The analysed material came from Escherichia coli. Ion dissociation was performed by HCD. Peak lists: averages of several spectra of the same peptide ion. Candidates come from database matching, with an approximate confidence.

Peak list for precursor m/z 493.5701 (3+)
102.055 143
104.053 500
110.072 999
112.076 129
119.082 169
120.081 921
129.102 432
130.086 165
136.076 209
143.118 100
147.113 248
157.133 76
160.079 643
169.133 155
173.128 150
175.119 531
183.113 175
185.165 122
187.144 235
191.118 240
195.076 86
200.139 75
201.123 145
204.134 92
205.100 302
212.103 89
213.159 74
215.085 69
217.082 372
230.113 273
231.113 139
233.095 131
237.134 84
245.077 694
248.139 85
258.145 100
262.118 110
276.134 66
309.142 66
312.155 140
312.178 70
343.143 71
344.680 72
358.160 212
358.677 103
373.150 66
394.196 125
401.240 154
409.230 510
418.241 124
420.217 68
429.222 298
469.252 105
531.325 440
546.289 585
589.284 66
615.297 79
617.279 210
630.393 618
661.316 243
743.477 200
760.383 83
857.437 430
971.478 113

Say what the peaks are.
175.119,y1 +R
312.178,y2 +H
409.230,y3 +P
546.289,y4 +H
661.316,y5 +D
760.383,y6 +V
857.437,y7 +P
429.222,y7²⁺
971.478,y8 +N
233.095,b2 +MT
420.217,y7-H2O²⁺
615.297,y10-NH3²⁺
215.085,b2-H2O
343.143,b3-H2O
205.100,a2
212.103,int NP
230.113,int TQ
248.139,int QF-CO
262.118,int FN
276.134,int QF
312.155,int PVD
104.053,M immonium
110.072,H immonium
120.081,F immonium

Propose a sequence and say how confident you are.
MTQFNPVDHPHR (confidence 99%)

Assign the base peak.
m/z 110.072 is assigned as H immonium, that is, the immonium ion of histidine.